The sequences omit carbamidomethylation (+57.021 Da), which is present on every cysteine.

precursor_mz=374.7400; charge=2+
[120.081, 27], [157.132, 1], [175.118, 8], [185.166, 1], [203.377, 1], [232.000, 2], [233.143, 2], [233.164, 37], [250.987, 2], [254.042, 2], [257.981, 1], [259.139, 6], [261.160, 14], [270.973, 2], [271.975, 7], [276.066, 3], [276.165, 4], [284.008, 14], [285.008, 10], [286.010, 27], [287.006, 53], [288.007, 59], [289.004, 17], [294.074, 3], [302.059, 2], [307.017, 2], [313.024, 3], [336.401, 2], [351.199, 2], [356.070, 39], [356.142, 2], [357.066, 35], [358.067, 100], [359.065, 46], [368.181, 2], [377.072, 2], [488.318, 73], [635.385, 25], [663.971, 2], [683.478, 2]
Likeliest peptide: LFLVTR (90%)
Mods: none
Molecular formula: C36H61N9O8
Share of listed intensity explained: 30%
Bonds covered: 4 of 5
Peaks accounted for:
  488.318 y4
  233.164 a2
  120.081 Imm-F
  635.385 y5
  261.160 b2
  175.118 y1
  259.139 y2-NH3
  276.165 y2

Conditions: Sample from Homo sapiens. Digested with trypsin. Fragmentation technique: HCD.